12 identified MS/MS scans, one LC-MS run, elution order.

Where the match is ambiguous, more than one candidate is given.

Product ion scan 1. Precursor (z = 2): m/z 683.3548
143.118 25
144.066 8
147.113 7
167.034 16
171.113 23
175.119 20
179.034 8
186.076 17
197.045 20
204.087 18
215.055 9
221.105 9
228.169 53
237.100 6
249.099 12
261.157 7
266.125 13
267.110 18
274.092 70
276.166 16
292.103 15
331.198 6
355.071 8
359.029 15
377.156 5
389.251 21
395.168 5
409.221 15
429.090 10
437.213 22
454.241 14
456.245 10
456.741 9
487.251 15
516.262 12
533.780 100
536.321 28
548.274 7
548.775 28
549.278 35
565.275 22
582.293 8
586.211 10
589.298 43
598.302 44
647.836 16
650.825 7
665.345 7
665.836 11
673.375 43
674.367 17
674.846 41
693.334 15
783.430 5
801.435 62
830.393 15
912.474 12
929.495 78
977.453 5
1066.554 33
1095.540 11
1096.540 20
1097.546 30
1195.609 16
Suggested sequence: AVEHQQHFLTR, 0.99
Modifications: none
Elemental formula: C60H92N20O17
Theoretical neutral mass: 1364.6949 Da
Explained intensity: 60%
Bond coverage: 10 of 10
Organism: Equus caballus
Peak labels: 143.118 -> a2 | 171.113 -> b2 | 175.119 -> y1 | 249.099 -> internal EH-H2O | 266.125 -> internal HQ | 267.110 -> internal EH | 276.166 -> y2 | 377.156 -> internal EHQ-H2O | 389.251 -> y3 | 395.168 -> internal EHQ | 409.221 -> a4 | 437.213 -> b4 | 456.245 -> y7-H2O++ | 456.741 -> y7-NH3++ | 533.780 -> y8++ | 536.321 -> y4 | 565.275 -> b5 | 589.298 -> y9-H2O++ | 598.302 -> y9++ | 647.836 -> y10++ | 673.375 -> y5 | 674.846 -> prec-NH3++ | 693.334 -> b6 | 783.430 -> y6-H2O | 801.435 -> y6 | 830.393 -> b7 | 912.474 -> y7-NH3 | 929.495 -> y7 | 977.453 -> b8 | 1066.554 -> y8 | 1195.609 -> y9

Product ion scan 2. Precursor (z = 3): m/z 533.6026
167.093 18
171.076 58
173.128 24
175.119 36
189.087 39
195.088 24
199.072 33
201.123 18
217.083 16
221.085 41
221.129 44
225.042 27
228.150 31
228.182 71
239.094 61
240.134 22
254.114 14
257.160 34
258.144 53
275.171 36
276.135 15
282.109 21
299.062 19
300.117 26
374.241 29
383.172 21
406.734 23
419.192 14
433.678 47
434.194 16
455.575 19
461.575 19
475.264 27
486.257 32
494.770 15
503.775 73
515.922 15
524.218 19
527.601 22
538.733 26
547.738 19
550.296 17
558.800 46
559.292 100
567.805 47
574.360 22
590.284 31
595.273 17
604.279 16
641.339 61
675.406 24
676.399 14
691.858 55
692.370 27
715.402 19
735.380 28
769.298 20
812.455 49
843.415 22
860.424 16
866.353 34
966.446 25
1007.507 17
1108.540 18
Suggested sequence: ESTFQGHHTSIVQK, 0.99
Modifications: none
Elemental formula: C69H107N21O23
Theoretical neutral mass: 1597.7849 Da
Explained intensity: 52%
Bond coverage: 11 of 13
Peak labels: 167.093 -> internal GH-CO | 173.128 -> internal SI-CO | 189.087 -> a2 | 195.088 -> internal GH | 199.072 -> b2-H2O | 201.123 -> internal SI | 217.083 -> b2 | 257.160 -> y2-H2O | 258.144 -> y2-NH3 | 275.171 -> y2 | 276.135 -> internal FQ | 300.117 -> b3-H2O | 374.241 -> y3 | 406.734 -> y7++ | 461.575 -> y12+++ | 475.264 -> y8++ | 494.770 -> y9-H2O++ | 503.775 -> y9++ | 527.601 -> prec-H2O+++ | 547.738 -> b10-H2O++ | 558.800 -> y10-H2O++ | 559.292 -> y10-NH3++ | 567.805 -> y10++ | 574.360 -> y5 | 604.279 -> b11-H2O++ | 641.339 -> y11++ | 675.406 -> y6 | 691.858 -> y12++ | 735.380 -> y13++ | 812.455 -> y7

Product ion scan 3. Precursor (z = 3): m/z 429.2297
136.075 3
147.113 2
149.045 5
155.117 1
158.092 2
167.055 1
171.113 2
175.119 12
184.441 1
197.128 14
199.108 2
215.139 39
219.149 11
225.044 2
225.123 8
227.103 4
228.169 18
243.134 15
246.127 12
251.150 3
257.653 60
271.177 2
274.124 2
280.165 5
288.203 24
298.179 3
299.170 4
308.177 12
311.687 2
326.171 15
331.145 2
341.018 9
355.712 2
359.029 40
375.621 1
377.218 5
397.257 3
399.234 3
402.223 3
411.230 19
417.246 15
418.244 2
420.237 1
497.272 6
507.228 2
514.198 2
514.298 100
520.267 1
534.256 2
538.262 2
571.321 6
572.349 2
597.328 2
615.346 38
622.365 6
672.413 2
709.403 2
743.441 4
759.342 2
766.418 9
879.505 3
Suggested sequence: FVC(cam)LGSPQHLK, 0.90
Modifications: carbamidomethylation on C3
Elemental formula: C58H92N16O15S
Theoretical neutral mass: 1284.6649 Da
Explained intensity: 7%
Bond coverage: 6 of 10
Organism: Equus caballus
Peak labels: 147.113 -> y1 | 219.149 -> a2 | 311.687 -> y5++ | 397.257 -> y3 | 520.267 -> b4 | 622.365 -> y5 | 709.403 -> y6 | 766.418 -> y7 | 879.505 -> y8

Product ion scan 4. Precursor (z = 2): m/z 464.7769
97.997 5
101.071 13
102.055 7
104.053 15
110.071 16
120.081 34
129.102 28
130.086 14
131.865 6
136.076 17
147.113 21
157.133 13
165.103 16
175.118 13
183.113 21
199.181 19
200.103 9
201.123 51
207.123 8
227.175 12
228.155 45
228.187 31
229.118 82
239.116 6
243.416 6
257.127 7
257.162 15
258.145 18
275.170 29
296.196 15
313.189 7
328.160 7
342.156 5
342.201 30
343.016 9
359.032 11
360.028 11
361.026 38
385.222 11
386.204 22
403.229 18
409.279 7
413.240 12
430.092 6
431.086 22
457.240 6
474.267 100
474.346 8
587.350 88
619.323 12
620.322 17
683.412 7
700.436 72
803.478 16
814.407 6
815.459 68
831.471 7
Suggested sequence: LDLLAQQK, 0.99
Modifications: none
Elemental formula: C41H73N11O13
Theoretical neutral mass: 927.5389 Da
Explained intensity: 63%
Bond coverage: 7 of 7
Organism: Equus caballus
Peak labels: 101.071 -> Q immonium | 129.102 -> y1-H2O | 130.086 -> y1-NH3 | 147.113 -> y1 | 199.181 -> internal LL-CO | 200.103 -> internal AQ | 201.123 -> a2 | 227.175 -> internal LL | 229.118 -> b2 | 257.162 -> y2-H2O | 258.145 -> y2-NH3 | 275.170 -> y2 | 313.189 -> internal LAQ | 328.160 -> internal AQQ | 342.201 -> b3 | 385.222 -> y3-H2O | 386.204 -> y3-NH3 | 403.229 -> y3 | 413.240 -> internal DLLA | 457.240 -> y4-NH3 | 474.267 -> y4 | 587.350 -> y5 | 683.412 -> y6-NH3 | 700.436 -> y6 | 815.459 -> y7

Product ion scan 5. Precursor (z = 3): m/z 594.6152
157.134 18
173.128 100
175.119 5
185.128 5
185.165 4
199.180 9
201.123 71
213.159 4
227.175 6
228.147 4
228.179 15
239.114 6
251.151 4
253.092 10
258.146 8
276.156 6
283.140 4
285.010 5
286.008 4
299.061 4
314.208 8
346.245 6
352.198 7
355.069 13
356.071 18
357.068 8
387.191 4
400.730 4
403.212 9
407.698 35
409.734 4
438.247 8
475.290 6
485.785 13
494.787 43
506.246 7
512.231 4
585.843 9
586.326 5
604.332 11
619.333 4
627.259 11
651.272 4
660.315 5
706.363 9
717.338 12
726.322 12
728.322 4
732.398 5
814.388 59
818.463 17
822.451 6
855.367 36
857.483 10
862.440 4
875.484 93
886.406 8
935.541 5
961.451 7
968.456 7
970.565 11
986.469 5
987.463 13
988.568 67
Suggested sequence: THLC(cam)DVEIPGQEPMR, 0.99
Modifications: carbamidomethylation on C4
Elemental formula: C74H120N22O25S2
Theoretical neutral mass: 1780.8236 Da
Explained intensity: 23%
Bond coverage: 11 of 14
Organism: Equus caballus
Peak labels: 175.119 -> y1 | 239.114 -> b2 | 283.140 -> internal PGQ | 352.198 -> b3 | 403.212 -> y3 | 407.698 -> y7++ | 512.231 -> b4 | 627.259 -> b5 | 660.315 -> y5 | 717.338 -> y6 | 726.322 -> b6 | 814.388 -> y7 | 855.367 -> b7 | 968.456 -> b8
Probable second peptide in the scan: SLLGTLEEAKK, 2+, precursor 594.85. Ions: 201.123 -> b2 | 314.208 -> b3 | 346.245 -> y3 | 475.290 -> y4 | 604.332 -> y5 | 818.463 -> y7 | 875.484 -> y8 | 988.568 -> y9

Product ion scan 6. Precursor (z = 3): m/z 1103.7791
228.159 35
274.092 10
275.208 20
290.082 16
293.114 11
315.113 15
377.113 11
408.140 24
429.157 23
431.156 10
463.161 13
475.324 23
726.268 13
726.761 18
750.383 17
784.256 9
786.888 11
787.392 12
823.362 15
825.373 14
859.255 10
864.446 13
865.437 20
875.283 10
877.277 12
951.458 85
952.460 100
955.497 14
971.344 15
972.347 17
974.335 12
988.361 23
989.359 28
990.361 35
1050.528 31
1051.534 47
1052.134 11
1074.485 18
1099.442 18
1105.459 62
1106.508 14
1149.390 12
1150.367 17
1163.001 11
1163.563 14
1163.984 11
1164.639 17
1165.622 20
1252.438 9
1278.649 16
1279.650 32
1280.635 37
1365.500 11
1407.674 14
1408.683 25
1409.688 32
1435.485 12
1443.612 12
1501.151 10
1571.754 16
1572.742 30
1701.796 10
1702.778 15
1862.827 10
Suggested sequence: C(cam)PGNC(cam)DNGLC(cam)TNSC(cam)EYEDLVSNC(cam)DSLKK, 0.90
Modifications: carbamidomethylation on C1, carbamidomethylation on C5, carbamidomethylation on C10, carbamidomethylation on C14 and carbamidomethylation on C23
Elemental formula: C129H205N39O53S5
Theoretical neutral mass: 3308.3148 Da
Explained intensity: 40%
Bond coverage: 11 of 27
Organism: Equus caballus
Peak labels: 275.208 -> y2 | 315.113 -> b3 | 377.113 -> internal SC(cam)E | 408.140 -> internal YED | 429.157 -> b4 | 463.161 -> internal C(cam)TNS | 475.324 -> y4 | 750.383 -> y6 | 875.283 -> b8 | 951.458 -> y8 | 952.460 -> y8 isotope | 971.344 -> b9-NH3 | 972.347 -> b9-NH3 isotope | 988.361 -> b9 | 989.359 -> b9 isotope | 990.361 -> b9 2nd isotope | 1050.528 -> y9 | 1278.649 -> y11 | 1407.674 -> y12

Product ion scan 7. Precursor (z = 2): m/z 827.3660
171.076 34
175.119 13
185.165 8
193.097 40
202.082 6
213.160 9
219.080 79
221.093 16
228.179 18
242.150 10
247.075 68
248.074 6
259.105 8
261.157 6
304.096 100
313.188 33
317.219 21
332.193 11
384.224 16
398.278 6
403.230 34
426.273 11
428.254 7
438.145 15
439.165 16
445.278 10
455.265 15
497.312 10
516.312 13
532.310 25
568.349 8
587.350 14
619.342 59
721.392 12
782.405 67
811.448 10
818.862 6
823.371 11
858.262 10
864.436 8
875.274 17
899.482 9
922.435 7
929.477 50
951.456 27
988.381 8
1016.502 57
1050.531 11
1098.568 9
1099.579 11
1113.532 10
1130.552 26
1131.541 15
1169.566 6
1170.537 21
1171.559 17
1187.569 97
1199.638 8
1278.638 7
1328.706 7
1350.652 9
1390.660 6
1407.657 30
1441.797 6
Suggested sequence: DMGYGNSFYSSQGIK, 0.99
Modifications: none
Elemental formula: C72H104N18O25S
Theoretical neutral mass: 1652.7141 Da
Explained intensity: 60%
Bond coverage: 11 of 14
Organism: Equus caballus
Peak labels: 193.097 -> internal GY-CO | 202.082 -> internal NS | 219.080 -> a2 | 221.093 -> internal GY | 247.075 -> b2 | 259.105 -> internal GNS | 304.096 -> b3 | 317.219 -> y3 | 428.254 -> y4-NH3 | 445.278 -> y4 | 532.310 -> y5 | 619.342 -> y6 | 782.405 -> y7 | 929.477 -> y8 | 1016.502 -> y9 | 1113.532 -> y10-NH3 | 1130.552 -> y10 | 1169.566 -> y11-H2O | 1170.537 -> y11-NH3 | 1187.569 -> y11 | 1407.657 -> y13
Probable second peptide in the scan: C(cam)PGNC(cam)DNGLC(cam)TNSC(cam)EYEDLVSNC(cam)DSLKK, 4+, precursor 828.09. Ions: 875.274 -> b8 | 951.456 -> y8 | 1050.531 -> y9 | 1278.638 -> y11

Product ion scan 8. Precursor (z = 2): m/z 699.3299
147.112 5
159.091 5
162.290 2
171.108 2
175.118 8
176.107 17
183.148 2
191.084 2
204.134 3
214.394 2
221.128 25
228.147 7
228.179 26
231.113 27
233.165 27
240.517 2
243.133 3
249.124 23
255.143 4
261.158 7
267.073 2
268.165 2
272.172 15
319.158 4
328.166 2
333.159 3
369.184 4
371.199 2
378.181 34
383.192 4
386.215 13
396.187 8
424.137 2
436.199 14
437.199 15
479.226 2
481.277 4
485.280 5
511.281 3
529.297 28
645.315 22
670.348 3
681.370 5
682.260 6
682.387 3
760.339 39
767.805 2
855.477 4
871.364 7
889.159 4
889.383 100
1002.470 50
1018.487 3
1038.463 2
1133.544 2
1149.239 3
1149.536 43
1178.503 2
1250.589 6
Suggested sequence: FTFIEDC(cam)VNPR, 0.99
Modifications: carbamidomethylation on C7
Elemental formula: C62H92N16O19S
Theoretical neutral mass: 1396.6445 Da
Explained intensity: 70%
Bond coverage: 10 of 10
Organism: Equus caballus
Peak labels: 175.118 -> y1 | 221.128 -> a2 | 231.113 -> b2-H2O | 233.165 -> internal FI-CO | 243.133 -> internal IE | 249.124 -> b2 | 255.143 -> y2-NH3 | 261.158 -> internal FI | 272.172 -> y2 | 369.184 -> y3-NH3 | 378.181 -> b3-H2O | 386.215 -> y3 | 396.187 -> b3 | 485.280 -> y4 | 645.315 -> y5 | 760.339 -> y6 | 871.364 -> y7-H2O | 889.383 -> y7 | 1002.470 -> y8 | 1149.536 -> y9 | 1250.589 -> y10

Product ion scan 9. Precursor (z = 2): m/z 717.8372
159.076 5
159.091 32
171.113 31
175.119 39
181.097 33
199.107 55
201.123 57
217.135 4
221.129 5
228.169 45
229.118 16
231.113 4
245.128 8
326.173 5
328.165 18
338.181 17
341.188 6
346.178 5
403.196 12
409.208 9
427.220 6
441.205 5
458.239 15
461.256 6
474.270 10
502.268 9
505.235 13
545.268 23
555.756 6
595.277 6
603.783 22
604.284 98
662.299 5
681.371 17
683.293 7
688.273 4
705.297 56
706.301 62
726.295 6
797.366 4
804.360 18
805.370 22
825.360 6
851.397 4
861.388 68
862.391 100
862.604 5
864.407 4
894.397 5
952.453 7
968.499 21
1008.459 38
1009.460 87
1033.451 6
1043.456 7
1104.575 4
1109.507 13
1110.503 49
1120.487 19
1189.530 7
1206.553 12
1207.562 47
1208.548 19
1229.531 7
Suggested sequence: DLPTFGVC(cam)SPADR, 0.99
Modifications: carbamidomethylation on C8
Elemental formula: C61H95N17O21S
Theoretical neutral mass: 1433.6609 Da
Explained intensity: 34%
Bond coverage: 9 of 12
Peak labels: 175.119 -> y1 | 201.123 -> a2 | 229.118 -> b2 | 326.173 -> b3 | 328.165 -> internal PTF-H2O | 346.178 -> internal PTF | 403.196 -> internal PTFG | 409.208 -> b4-H2O | 427.220 -> b4 | 441.205 -> y4-NH3 | 458.239 -> y4 | 502.268 -> internal PTFGV | 545.268 -> y5 | 595.277 -> y11-NH3++ | 603.783 -> y11++ | 662.299 -> internal PTFGVC(cam) | 688.273 -> y6-NH3 | 705.297 -> y6 | 804.360 -> y7 | 861.388 -> y8 | 1008.459 -> y9 | 1109.507 -> y10 | 1189.530 -> y11-NH3 | 1206.553 -> y11

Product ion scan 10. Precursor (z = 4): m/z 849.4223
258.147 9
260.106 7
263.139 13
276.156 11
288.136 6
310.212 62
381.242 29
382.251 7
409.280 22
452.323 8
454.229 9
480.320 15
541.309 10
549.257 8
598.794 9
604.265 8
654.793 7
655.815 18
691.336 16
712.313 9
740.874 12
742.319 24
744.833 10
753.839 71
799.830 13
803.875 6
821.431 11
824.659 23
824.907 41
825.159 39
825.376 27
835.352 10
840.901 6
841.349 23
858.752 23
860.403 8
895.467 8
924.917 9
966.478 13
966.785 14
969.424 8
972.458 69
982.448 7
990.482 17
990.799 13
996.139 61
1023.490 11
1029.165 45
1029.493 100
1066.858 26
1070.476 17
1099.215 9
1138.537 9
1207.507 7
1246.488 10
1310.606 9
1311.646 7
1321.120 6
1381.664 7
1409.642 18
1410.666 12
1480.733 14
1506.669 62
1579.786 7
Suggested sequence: VPLVAPEDLRDDIIENVPTTHTQEYSGEEK, 0.99
Modifications: none
Elemental formula: C147H232N38O54
Theoretical neutral mass: 3393.6576 Da
Explained intensity: 69%
Bond coverage: 19 of 29
Organism: Equus caballus
Peak labels: 258.147 -> y2-H2O | 276.156 -> y2 | 310.212 -> b3 | 409.280 -> b4 | 452.323 -> a5 | 480.320 -> b5 | 549.257 -> y5 | 604.265 -> y10++ | 654.793 -> y11++ | 712.313 -> y6 | 744.833 -> y13-H2O++ | 753.839 -> y13++ | 821.431 -> b8 | 824.659 -> y29++++ | 824.907 -> y29++++ isotope | 825.159 -> y29++++ 2nd isotope | 841.349 -> y7 | 858.752 -> y22+++ | 860.403 -> y15++ | 895.467 -> b16++ | 924.917 -> y16++ | 969.424 -> y8 | 972.458 -> y25+++ | 996.139 -> y26+++ | 1029.165 -> y27+++ | 1029.493 -> y18-NH3++ | 1066.858 -> y28+++ | 1070.476 -> y9 | 1099.215 -> y29+++ | 1207.507 -> y10 | 1409.642 -> y12 | 1506.669 -> y13

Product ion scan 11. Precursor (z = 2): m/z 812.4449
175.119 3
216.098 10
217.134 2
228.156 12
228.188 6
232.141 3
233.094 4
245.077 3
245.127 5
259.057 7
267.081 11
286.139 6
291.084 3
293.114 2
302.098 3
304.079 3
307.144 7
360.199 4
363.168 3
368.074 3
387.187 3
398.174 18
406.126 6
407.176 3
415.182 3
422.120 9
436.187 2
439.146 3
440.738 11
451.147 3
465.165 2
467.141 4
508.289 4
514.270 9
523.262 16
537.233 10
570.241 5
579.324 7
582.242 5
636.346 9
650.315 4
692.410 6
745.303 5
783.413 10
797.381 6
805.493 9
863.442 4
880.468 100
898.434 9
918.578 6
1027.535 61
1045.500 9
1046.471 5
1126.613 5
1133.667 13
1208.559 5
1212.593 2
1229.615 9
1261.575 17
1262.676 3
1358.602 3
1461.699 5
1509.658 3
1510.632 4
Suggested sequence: TNFQSQLLIAGYLR, 0.90
Modifications: none
Elemental formula: C74H118N20O21
Theoretical neutral mass: 1622.8780 Da
Explained intensity: 11%
Bond coverage: 9 of 13
Organism: Equus caballus
Peak labels: 175.119 -> y1 | 216.098 -> b2 | 363.168 -> b3 | 508.289 -> y4 | 579.324 -> y5 | 692.410 -> y6 | 805.493 -> y7 | 918.578 -> y8 | 1133.667 -> y10
Probable second peptide in the scan: IGDEYFTFITEC(cam)K, 2+, precursor 811.87. Ions: 286.139 -> b3 | 307.144 -> y2 | 415.182 -> b4 | 436.187 -> y3 | 537.233 -> y4 | 650.315 -> y5 | 898.434 -> y7 | 1045.500 -> y8 | 1509.658 -> y12

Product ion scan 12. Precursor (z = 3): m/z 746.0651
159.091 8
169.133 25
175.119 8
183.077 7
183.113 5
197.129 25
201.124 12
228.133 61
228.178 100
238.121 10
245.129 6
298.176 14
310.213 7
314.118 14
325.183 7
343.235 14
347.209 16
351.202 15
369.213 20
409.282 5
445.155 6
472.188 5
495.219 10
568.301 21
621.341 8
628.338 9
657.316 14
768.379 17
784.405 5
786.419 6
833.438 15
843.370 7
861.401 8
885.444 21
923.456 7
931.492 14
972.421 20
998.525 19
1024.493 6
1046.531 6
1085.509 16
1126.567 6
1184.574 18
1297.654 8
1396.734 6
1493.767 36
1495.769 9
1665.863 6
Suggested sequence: GGLFPVTAPVLVIEADHNMQK, 0.99
Modifications: none
Elemental formula: C101H162N26O29S
Theoretical neutral mass: 2235.1722 Da
Explained intensity: 38%
Bond coverage: 11 of 20
Organism: Equus caballus
Peak labels: 228.133 -> b3 | 298.176 -> internal PVT | 310.213 -> internal PVL | 369.213 -> internal PVTA | 409.282 -> internal PVLV | 657.316 -> y5 | 833.438 -> y15++ | 843.370 -> y7 | 931.492 -> y17++ | 972.421 -> y8 | 1085.509 -> y9 | 1184.574 -> y10 | 1297.654 -> y11 | 1396.734 -> y12 | 1493.767 -> y13 | 1665.863 -> y15

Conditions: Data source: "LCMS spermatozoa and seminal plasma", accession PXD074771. Taxonomy: Equus caballus. Ejaculates separated into seminal plasma and sperm pellet; proteins digested and analysed by Vanquish nanoLC with Orbitrap Exploris 240 in DDA mode; Sequest HT search against horse UniProt proteome, 1% FDR. Conditions of this sample: material: spermatozoa (semen pellet). Proteolytic enzyme: trypsin. Fragmented by HCD.